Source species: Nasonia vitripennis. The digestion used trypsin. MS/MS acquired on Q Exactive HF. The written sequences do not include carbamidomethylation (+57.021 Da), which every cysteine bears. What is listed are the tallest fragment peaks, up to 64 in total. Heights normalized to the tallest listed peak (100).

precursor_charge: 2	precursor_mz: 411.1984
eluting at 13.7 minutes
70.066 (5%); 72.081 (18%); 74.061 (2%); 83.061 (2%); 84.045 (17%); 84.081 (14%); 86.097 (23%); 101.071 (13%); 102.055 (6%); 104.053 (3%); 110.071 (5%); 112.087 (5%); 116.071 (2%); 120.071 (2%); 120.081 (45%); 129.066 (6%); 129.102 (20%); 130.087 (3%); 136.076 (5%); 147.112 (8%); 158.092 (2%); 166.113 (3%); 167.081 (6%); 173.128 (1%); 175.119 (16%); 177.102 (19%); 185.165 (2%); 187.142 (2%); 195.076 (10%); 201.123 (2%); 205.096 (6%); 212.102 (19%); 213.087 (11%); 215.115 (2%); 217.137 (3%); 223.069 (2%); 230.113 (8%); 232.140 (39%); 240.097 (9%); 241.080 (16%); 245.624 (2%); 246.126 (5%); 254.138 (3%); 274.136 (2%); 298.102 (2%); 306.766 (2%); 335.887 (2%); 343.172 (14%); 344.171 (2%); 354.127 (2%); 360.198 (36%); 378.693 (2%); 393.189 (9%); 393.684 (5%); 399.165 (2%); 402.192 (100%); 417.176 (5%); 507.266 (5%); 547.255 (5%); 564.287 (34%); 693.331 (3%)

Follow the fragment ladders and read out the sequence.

Precursor record: m/z 411.1984 | charge 2+ | neutral mass 820.382 Da.

y-ion series, C-terminus onward, starting at 19.018 (water plus a proton):
y1 175.119: +156.101 = R
y2 232.140: +57.021 = G
y3 360.198: +128.058 = Q
y4 507.266: +147.068 = F
y5 564.287: +57.021 = G
y6 693.331: +129.044 = E
Going from the last y ion to the whole peptide (MH+): 128.06 = Q

The peptide assignment is QEGFQGR, for which the calculated mass is 820.383 Da.

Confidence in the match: 0.99
Explained peaks:
| m/z | ion |
|---|---|
| 84.045 | Imm-E-H2O |
| 101.071 | a1 |
| 102.055 | Imm-E |
| 112.087 | Imm-R-NH3 |
| 120.081 | Imm-F |
| 158.092 | y1-NH3 |
| 175.119 | y1 |
| 177.102 | int GF-CO |
| 205.096 | int GF |
| 215.115 | y2-NH3 |
| 230.113 | a2 |
| 232.140 | y2 |
| 240.097 | b2-H2O |
| 241.080 | b2-NH3 |
| 245.624 | y4-NH3++ |
| 254.138 | y4++ |
| 274.136 | y5-NH3++ |
| 298.102 | b3-NH3 |
| 343.172 | y3-NH3 |
| 360.198 | y3 |
| 402.192 | precursor-H2O++ |
| 507.266 | y4 |
| 547.255 | y5-NH3 |
| 564.287 | y5 |
| 693.331 | y6 |